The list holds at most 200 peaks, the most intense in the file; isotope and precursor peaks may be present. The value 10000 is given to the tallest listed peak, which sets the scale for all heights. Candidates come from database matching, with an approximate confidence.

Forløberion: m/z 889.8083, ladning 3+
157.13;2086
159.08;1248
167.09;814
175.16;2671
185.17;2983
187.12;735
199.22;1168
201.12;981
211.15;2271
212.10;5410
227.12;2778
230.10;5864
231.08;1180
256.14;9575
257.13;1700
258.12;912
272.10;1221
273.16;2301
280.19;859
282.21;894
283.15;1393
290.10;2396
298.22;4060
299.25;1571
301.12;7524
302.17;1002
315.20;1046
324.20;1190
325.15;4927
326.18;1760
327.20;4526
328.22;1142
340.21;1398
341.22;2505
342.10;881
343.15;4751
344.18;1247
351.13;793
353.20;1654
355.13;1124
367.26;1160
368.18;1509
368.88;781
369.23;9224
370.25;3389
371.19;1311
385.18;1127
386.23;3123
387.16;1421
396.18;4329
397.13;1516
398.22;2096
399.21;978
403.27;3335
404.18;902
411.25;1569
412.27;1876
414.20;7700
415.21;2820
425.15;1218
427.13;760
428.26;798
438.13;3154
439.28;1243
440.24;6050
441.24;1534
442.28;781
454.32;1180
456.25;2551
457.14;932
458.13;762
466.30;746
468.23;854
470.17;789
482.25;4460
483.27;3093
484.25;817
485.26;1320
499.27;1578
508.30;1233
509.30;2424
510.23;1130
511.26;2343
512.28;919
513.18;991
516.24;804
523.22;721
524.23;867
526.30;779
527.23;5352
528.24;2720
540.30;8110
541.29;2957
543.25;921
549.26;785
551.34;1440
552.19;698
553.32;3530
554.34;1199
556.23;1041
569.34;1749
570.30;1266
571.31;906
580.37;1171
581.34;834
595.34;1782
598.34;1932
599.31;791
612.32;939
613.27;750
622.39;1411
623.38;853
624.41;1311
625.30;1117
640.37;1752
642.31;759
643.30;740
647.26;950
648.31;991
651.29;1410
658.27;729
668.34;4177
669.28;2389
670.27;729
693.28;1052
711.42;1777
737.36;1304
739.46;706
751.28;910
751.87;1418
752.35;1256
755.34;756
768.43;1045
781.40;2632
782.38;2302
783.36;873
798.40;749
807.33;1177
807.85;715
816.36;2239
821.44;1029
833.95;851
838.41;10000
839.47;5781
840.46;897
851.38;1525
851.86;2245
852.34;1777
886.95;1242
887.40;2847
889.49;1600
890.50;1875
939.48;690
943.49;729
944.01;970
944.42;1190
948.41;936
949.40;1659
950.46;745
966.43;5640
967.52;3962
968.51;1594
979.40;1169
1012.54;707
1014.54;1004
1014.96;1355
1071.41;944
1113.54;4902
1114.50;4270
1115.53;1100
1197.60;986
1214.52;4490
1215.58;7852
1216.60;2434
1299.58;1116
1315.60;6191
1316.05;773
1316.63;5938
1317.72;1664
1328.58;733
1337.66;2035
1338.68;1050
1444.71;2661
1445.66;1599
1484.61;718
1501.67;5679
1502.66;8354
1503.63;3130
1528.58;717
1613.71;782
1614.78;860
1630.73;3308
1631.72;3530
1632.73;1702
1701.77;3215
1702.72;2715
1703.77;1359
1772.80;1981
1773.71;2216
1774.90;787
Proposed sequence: ASAALILAALAAEGETTFQGLQHLDR [0.99]
Theoretical neutral mass: 2666.4028 Da
Bond coverage: 24 of 25
From protein: UDP-N-acetylglucosamine 1-carboxyvinyltransferase (murA, Q10ZM1)
Location: 406-431
Order not shown by the fragments: A1-S2
Interpreted peaks: b2 159.08 | y1 175.16 | b3 230.10 | y2-H2O 272.10 | y2 290.10 | b4 301.12 | y3-H2O 385.18 | b5-H2O 396.18 | b5-H2O 13C 397.13 | y3 403.27 | y3 13C 404.18 | b5 414.20 | b5 13C 415.21 | a6 499.27 | b6-H2O 509.30 | y4-NH3 523.22 | b6 527.23 | y4 540.30 | y4 13C 541.29 | b14^2 or a7 612.32 | b7-H2O 622.39 | b7 640.37 | y5-NH3 651.29 | y11^2 658.27 | y5 668.34 | y5 13C 669.28 | b8 711.42 | y13^2 751.28 | y6 781.40 | y14^2 816.36 | y7 838.41 | y7 13C 839.47 | y15^2 or b18^2 851.38 | y16^2 887.40 | y17^2 943.49 | y8-H2O 948.41 | y8-NH3 949.40 | y8-NH3 13C 950.46 | y8 966.43 | y8 13C 967.52 | y18^2 979.40 | y19^2 1014.96 | y9 1113.54 | y9 13C 1114.50 | y10 1214.52 | y11 1315.60 | y12 1444.71 | y12 13C 1445.66 | y13-NH3 1484.61 | y13 1501.67 | y14-NH3 1613.71 | y14-NH3 13C 1614.78 | y14 1630.73 | y14 13C 1631.72 | y15 1701.77 | y15 13C 1702.72 | y16 1772.80 | y16 13C 1773.71

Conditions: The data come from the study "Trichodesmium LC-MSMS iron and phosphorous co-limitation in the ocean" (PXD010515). Taxonomy: Trichodesmium erythraeum IMS101. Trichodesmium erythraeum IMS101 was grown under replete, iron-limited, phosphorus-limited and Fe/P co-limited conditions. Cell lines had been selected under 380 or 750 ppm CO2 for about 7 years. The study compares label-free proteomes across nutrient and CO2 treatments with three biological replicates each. Sample conditions: strain: IMS101. Proteins were subjected to digestion with trypsin. Spectrometer: Orbitrap Fusion. The fragment scans are low resolution (about ±0.5 m/z).